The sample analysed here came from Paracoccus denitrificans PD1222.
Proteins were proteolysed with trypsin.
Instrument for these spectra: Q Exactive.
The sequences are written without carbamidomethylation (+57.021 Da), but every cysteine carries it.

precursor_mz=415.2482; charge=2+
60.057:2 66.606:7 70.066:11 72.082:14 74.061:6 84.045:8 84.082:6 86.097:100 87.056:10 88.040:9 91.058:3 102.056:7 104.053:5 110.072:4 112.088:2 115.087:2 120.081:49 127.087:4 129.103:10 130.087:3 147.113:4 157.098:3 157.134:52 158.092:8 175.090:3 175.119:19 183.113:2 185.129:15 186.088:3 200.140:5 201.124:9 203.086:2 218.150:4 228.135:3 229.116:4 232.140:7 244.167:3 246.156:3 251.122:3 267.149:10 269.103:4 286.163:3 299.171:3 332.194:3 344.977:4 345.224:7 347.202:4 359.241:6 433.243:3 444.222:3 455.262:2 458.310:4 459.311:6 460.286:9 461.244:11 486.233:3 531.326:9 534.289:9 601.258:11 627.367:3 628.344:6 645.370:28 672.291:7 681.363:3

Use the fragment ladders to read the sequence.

Neutral precursor mass: 828.482 Da, from m/z 415.2482 at charge 2+.

Series: y; read from: C-terminus; start: water plus a proton (19.018):
y1 175.119: +156.101 = R
y2 246.156: +71.037 = A
y3 359.241: +113.085 = L/I
y4 460.286: +101.045 = T
y5 531.326: +71.040 = A
y6 645.370: +114.044 = N
From the last y ion up to MH+: 184.12 = perhaps A + L/I (order unknown)

b ladder, starting at 1.007 for a proton, read from the N-terminus:
b2 185.129: +184.122 = perhaps A + L/I (order unknown)
b3 299.171: +114.042 = N

That gives <184.122>NATLAR; these steps do not settle the rest. L is written for L/I.

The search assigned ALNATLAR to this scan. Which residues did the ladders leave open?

- AL: calculated 184.121, observed 184.122
Peptide mass: 828.482 Da (calculated).

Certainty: 99%
Identified fragments: imm. L/I = 86.097, a2 = 157.134, y6 = 645.370, y1 = 175.119, b2 = 185.129, imm. N = 87.056, y5 = 531.326, y4 = 460.286, y1-17 = 158.092, y6-17 = 628.344, y3 = 359.241, imm. T = 74.061, LN-28 internal = 200.140, LN internal = 228.135, y2 = 246.156, b3 = 299.171, NA internal = 186.088, imm. R-17 = 112.088